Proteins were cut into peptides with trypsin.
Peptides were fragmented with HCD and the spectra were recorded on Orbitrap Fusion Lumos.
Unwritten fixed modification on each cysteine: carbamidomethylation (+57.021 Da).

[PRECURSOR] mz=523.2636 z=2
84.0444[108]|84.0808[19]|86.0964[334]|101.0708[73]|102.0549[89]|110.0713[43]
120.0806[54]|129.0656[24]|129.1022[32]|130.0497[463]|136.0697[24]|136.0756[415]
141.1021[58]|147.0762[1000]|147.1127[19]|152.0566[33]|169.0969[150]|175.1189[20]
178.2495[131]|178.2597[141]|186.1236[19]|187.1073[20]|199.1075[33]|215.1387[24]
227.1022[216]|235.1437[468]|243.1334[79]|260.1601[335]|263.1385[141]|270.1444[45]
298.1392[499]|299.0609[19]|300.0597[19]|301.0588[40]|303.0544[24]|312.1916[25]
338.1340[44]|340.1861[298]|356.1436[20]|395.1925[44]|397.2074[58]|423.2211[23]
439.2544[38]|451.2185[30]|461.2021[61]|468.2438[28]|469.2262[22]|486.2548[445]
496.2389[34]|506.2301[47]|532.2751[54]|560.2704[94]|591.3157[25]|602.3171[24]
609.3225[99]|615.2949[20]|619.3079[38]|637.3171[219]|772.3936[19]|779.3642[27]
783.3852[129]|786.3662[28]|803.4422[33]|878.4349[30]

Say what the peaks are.
147.08: y1 +Q, 260.16: y2 +L, 486.25: y4 +PE, 615.29: y5 +E, 783.39: y7 +PA, 263.14: b2 +VY, 560.27: b5 +PAE, 786.37: b7 +PE, 129.07: y1-H2O, 130.05: y1-NH3, 243.13: y2-NH3, 468.24: y4-H2O, 469.23: y4-NH3, 235.14: a2, 532.28: a5, 141.10: internal-PA-CO, 169.10: internal-PA, 199.11: internal-EP-CO, 227.10: internal-EP, 298.14: internal-PAE, 338.13: internal-EPE-H2O, 340.19: internal-PEL, 356.14: internal-EPE, 395.19: internal-PAEP, 461.20: internal-YPAE, 637.32: internal-PAEPEL, 84.04: imm. E-H2O, 86.10: imm. L/I, 101.07: imm. Q, 102.05: imm. E, 136.08: imm. Y

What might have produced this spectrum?
VYPAEPELQ
Confidence in the match: 0.98